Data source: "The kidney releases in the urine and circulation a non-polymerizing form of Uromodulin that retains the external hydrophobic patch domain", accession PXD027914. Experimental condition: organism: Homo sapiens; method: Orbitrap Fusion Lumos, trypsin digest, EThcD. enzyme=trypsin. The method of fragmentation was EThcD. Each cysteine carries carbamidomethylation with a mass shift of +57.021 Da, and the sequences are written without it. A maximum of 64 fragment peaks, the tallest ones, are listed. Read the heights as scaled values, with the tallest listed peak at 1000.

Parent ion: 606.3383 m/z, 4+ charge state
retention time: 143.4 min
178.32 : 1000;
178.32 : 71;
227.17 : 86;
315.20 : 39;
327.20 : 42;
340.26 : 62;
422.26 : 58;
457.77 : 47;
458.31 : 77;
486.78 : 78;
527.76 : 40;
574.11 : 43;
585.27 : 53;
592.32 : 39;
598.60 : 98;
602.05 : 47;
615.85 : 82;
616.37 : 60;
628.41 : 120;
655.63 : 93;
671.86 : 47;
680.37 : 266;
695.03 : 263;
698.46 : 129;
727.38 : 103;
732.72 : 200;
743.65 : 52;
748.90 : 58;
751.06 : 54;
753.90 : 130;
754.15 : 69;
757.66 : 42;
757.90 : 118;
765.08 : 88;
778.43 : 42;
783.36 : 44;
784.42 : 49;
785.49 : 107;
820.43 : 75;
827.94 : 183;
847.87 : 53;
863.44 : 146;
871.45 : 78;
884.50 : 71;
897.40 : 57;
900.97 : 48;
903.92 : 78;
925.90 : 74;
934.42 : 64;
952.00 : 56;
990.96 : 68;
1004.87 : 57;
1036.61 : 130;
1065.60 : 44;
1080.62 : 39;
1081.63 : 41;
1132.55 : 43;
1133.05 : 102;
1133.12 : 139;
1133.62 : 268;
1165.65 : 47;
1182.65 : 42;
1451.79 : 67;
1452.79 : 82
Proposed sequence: ILLPMISGTHELEEALHLIHR
Conf.: 50%
Also possible: ILLPMISGTHELEEALHLLHR, probability 50%
The I/L forms fit the peaks equally well.
Peak identities under the best match:
178.32 : 1000 "n/a";
178.32 : 71 "n/a";
227.17 : 86 "b2";
315.20 : 39 "n/a";
327.20 : 42 "n/a";
340.26 : 62 "b3";
422.26 : 58 "z7 2+";
457.77 : 47 "n/a";
458.31 : 77 "n/a";
486.78 : 78 "z8 2+";
527.76 : 40 "n/a";
574.11 : 43 "n/a";
585.27 : 53 "n/a";
592.32 : 39 "n/a";
598.60 : 98 "n/a";
602.05 : 47 "n/a";
615.85 : 82 "y10 2+";
616.37 : 60 "n/a";
628.41 : 120 "n/a";
655.63 : 93 "n/a";
671.86 : 47 "y11-NH3 2+";
680.37 : 266 "y11 2+";
695.03 : 263 "y18 3+";
698.46 : 129 "c6";
727.38 : 103 "z19 3+";
732.72 : 200 "y19 3+";
743.65 : 52 "n/a";
748.90 : 58 "y12 2+";
751.06 : 54 "n/a";
753.90 : 130 "n/a";
754.15 : 69 "n/a";
757.66 : 42 "n/a";
757.90 : 118 "n/a";
765.08 : 88 "z20 3+";
778.43 : 42 "n/a";
783.36 : 44 "n/a";
784.42 : 49 "n/a";
785.49 : 107 "c7";
820.43 : 75 "n/a";
827.94 : 183 "y14 2+";
847.87 : 53 "n/a";
863.44 : 146 "z15 2+";
871.45 : 78 "y15 2+";
884.50 : 71 "n/a";
897.40 : 57 "n/a";
900.97 : 48 "n/a";
903.92 : 78 "n/a";
925.90 : 74 "n/a";
934.42 : 64 "n/a";
952.00 : 56 "n/a";
990.96 : 68 "n/a";
1004.87 : 57 "n/a";
1036.61 : 130 "n/a";
1065.60 : 44 "n/a";
1080.62 : 39 "c10";
1081.63 : 41 "c10 iso1";
1132.55 : 43 "n/a";
1133.05 : 102 "n/a";
1133.12 : 139 "c20 2+";
1133.62 : 268 "c20 2+ iso1";
1165.65 : 47 "n/a";
1182.65 : 42 "n/a";
1451.79 : 67 "c13";
1452.79 : 82 "c13 iso1"